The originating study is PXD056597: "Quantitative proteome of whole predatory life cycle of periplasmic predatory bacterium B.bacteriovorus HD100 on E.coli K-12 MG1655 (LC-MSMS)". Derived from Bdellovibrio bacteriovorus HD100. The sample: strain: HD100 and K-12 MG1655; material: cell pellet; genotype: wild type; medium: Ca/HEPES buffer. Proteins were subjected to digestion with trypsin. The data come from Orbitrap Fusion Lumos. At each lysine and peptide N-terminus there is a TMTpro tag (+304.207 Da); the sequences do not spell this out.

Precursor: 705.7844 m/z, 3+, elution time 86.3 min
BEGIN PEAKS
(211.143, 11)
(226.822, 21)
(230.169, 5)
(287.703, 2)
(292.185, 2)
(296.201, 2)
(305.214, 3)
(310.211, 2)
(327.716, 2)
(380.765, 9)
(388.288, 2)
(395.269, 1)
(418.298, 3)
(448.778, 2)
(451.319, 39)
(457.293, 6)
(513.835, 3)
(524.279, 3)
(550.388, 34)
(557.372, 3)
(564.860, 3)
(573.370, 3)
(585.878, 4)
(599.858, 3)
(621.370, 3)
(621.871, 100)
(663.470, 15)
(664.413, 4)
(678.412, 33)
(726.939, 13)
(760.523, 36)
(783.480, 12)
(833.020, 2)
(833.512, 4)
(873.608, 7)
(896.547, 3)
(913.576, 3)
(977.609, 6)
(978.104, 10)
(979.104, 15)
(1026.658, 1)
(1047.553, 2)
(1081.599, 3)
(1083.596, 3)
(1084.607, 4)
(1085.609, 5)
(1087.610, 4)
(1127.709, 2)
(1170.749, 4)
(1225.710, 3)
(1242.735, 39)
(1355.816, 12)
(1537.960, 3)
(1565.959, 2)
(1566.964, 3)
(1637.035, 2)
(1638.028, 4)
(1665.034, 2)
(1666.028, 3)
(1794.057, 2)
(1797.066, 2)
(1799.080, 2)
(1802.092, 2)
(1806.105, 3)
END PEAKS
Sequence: LRPLELTDLPLVK
Chance of being right: 99%
Elemental formula: C86[13C]14H173N19[15N]4O25
Bonds covered: 10 of 12
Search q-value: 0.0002
From protein: Acetyltransferase (Bd1838, Q6MM10)
Precursor neutral mass: 2114.331 Da
Stretches of unproven order: P3-E5
Identified fragments: int. PL = 211.143, b2++ = 287.703, intact tag = 305.214, int. PLV = 310.211, b3-NH3++ = 327.716, y4++ = 380.765, b1 = 418.298, b5-NH3++ = 448.778, y1 = 451.319, b5++ = 457.293, b6++ = 513.835, y2 = 550.388, b2-NH3 = 557.372, b8++ = 621.871, y3 = 663.470, b9++ = 678.412, b10++ = 726.939, y4 = 760.523, b11++ = 783.480, b12++ = 833.020, y5 = 873.608, b5-NH3 = 896.547, b5 = 913.576, b6 = 1026.658, b7 = 1127.709, b8-NH3 = 1225.710, b8 = 1242.735, b9 = 1355.816, a11 = 1537.960, b11 = 1565.959, b11 13C = 1566.964, a12 = 1637.035, a12 13C = 1638.028, b12 = 1665.034, b12 13C = 1666.028